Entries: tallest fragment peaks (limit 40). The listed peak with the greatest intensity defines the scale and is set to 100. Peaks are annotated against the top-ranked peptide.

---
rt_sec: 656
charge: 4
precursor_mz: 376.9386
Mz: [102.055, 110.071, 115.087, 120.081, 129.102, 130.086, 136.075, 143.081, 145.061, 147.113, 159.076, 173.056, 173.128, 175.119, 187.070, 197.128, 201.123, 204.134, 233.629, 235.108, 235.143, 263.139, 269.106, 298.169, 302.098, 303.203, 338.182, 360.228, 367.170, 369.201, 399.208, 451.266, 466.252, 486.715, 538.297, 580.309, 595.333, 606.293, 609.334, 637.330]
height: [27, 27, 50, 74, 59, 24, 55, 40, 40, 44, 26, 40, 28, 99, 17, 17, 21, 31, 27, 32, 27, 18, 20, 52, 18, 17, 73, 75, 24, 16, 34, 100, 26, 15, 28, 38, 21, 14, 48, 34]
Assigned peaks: 175.119 = y1, 399.208 = y3, 595.333 = y5, 298.169 = y5++, 269.106 = b2, 102.055 = Imm-E, 110.071 = Imm-H
Suggested sequence: MHPAESVASPVSHR
Confidence: 0.90
Other candidates: nothing close
Modified residues: none
Elemental formula: C63H101N21O20S
Matched intensity: 19%
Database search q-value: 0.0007
Measured neutral mass: 1503.725 Da
Residues whose order the peaks leave open: M1-H2, P3-S9, P10-V11, S12-H13

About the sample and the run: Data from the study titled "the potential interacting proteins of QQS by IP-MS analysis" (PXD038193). The specimen is from Arabidopsis thaliana. Sample conditions: material: anthers; time: flower stage 12-15; genotype: QQS overexpression (35S:QQS-GFP); extract: anti-GFP immunoprecipitation. The protein sample was treated with trypsin for digestion. Mass spectrometer: LTQ. Fragmentation method: HCD.